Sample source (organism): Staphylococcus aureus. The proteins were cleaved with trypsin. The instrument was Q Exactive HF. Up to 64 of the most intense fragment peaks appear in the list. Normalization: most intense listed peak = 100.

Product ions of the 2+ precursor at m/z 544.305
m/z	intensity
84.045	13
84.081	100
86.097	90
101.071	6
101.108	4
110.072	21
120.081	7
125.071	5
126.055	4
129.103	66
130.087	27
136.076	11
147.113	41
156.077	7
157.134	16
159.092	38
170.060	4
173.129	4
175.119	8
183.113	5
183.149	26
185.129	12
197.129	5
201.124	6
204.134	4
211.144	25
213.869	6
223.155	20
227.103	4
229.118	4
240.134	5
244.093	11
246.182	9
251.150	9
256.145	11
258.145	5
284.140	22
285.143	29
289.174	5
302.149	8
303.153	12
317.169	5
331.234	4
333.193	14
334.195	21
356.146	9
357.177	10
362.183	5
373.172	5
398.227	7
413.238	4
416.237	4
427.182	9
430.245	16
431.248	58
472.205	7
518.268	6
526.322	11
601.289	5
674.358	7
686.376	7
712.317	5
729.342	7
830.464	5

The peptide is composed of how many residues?
Length: 9 residues.

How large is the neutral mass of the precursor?
From (m/z − 1.00728) × 2 we get 1086.595 Da.

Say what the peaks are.
147.113 y1 +K, 246.182 y2 +V, 830.464 y7, 258.145 b2 +KE, 373.172 b3 +D, 601.289 b5 +ID, 729.342 b6 +Q, 129.103 y1-H2O, 130.087 y1-NH3, 240.134 b2-H2O, 356.146 b3-NH3, 712.317 b6-NH3, 101.108 a1, 357.177 int(IDQ), 472.205 int(DIDQ), 84.045 imm(E-H2O), 84.081 imm(K-NH3), 86.097 imm(L/I), 101.071 imm(Q)

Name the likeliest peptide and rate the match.
1) KEDIDQLVK | 0.99

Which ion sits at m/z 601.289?
That peak, m/z 601.289, is b5: the first 5 residues (KEDID), charge 1+.

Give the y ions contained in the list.
y1, y2 and y7.